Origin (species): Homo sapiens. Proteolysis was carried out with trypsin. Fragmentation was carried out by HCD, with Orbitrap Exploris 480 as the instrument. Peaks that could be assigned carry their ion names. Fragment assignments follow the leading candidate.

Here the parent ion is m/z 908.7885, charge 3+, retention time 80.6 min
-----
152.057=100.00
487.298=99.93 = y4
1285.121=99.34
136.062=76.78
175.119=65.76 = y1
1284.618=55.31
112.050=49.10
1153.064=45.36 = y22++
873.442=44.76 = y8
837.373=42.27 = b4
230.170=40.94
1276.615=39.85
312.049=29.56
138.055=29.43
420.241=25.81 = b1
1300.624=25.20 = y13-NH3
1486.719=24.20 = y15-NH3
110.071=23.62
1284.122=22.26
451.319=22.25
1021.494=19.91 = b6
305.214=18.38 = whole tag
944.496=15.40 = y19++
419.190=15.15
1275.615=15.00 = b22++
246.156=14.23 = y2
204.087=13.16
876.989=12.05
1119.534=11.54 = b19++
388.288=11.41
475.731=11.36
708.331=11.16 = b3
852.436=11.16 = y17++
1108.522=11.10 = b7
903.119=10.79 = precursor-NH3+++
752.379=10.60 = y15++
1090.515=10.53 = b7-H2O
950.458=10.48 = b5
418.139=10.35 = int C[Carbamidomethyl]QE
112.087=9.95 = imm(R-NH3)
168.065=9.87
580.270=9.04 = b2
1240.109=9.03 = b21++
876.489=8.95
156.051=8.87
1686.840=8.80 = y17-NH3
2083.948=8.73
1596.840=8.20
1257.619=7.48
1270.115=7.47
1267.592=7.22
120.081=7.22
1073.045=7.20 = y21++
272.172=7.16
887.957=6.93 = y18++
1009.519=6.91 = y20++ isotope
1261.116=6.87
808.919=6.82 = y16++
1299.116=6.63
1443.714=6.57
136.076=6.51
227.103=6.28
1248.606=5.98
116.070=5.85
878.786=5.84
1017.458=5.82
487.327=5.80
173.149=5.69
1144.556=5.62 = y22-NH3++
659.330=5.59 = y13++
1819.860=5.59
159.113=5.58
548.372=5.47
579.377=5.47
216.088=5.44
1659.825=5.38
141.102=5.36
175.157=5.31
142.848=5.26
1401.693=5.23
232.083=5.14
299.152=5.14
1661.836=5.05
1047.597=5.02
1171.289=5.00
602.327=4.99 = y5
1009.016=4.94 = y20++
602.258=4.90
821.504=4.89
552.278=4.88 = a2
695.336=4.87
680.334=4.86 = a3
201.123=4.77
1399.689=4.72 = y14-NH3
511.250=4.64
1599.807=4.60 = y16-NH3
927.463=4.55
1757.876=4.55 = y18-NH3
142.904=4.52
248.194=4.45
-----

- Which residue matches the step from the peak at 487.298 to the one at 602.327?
  gap=115.029; residue=aspartate (D); residue mass=115.027

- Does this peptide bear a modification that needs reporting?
  Yes, the peptide bears a TMTpro tag on the N-terminus and carbamidomethylation on C2.

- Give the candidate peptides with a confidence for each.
  [TMTpro]-DC[Carbamidomethyl]QELASISVGSGSRPSSDLQAR (confidence 0.99)

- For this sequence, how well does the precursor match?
  Calculated m/z: 908.7896; error: -1.2 ppm.

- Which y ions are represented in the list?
  y1, y2, y4, y5, y8, y13, y15, y16, y17, y18, y19, y20, y21 and y22.